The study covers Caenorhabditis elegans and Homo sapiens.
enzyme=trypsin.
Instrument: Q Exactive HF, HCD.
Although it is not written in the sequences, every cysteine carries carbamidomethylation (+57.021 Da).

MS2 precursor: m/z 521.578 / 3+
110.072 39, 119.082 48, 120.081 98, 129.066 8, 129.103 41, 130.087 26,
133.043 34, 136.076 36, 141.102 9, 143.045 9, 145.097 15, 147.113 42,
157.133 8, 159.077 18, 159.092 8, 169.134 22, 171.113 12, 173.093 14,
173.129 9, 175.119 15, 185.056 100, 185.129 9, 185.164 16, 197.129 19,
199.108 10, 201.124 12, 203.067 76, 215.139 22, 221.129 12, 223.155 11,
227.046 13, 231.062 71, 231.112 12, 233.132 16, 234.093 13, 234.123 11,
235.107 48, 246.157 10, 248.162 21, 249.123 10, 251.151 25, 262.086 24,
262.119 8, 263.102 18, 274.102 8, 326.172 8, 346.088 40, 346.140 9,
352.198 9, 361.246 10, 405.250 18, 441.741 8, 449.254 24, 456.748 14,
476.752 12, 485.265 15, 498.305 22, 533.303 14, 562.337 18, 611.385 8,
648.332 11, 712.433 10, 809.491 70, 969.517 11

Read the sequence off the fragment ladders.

A precursor at m/z 521.578 with charge 3+ means a neutral mass of 1561.712 Da.

Series: y; read from: C-terminus; start: water plus a proton (19.018):
y1 147.113: +128.095 = K
y2 248.162: +101.049 = T
y3 361.246: +113.084 = L/I
y4 498.305: +137.059 = H
y5 611.385: +113.080 = L/I
y6 712.433: +101.048 = T
y7 809.491: +97.058 = P
y8 969.517: +160.026 = C(+57.02)
From the last y ion up to MH+: 593.20 = a gap, left open

The b ions, taken from the N-terminus, build up from a proton (1.007):
b2 231.062: +230.055 = maybe D + D
b3 346.088: +115.026 = D

From b 346.088, y 969.517 and the neutral mass: 248.12 = a gap, perhaps F + T

Putting the steps together: <gap 230.055>D<gap 248.12>CPTLHLTK. This is not a full sequence. I and L are not distinguished.

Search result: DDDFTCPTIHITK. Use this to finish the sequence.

DD accounts for the 230.055 gap (calc. 230.054).
FT accounts for the 248.12 gap (calc. 248.116).
The peptide's calculated mass is 1561.708 Da.

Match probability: 0.99
Peaks accounted for: 110.072 = H immonium | 120.081 = F immonium | 129.103 = y1-H2O | 130.087 = y1-NH3 | 133.043 = C(cam) immonium | 147.113 = y1 | 171.113 = int. PT-CO | 197.129 = int. TI-H2O | 199.108 = int. PT | 203.067 = a2 | 215.139 = int. TI | 221.129 = int. FT-CO | 223.155 = int. IH-CO | 231.062 = b2 | 231.112 = int. FT-H2O | 234.093 = int. TC-CO | 235.107 = int. DF-CO | 248.162 = y2 | 249.123 = int. FT | 251.151 = int. IH | 262.086 = int. TC | 263.102 = int. DF | 346.088 = b3 | 352.198 = int. TIH | 361.246 = y3 | 405.250 = y7(2+) | 449.254 = int. PTIH | 476.752 = y8-NH3(2+) | 485.265 = y8(2+) | 498.305 = y4 | 562.337 = int. PTIHI | 611.385 = y5 | 712.433 = y6 | 809.491 = y7 | 969.517 = y8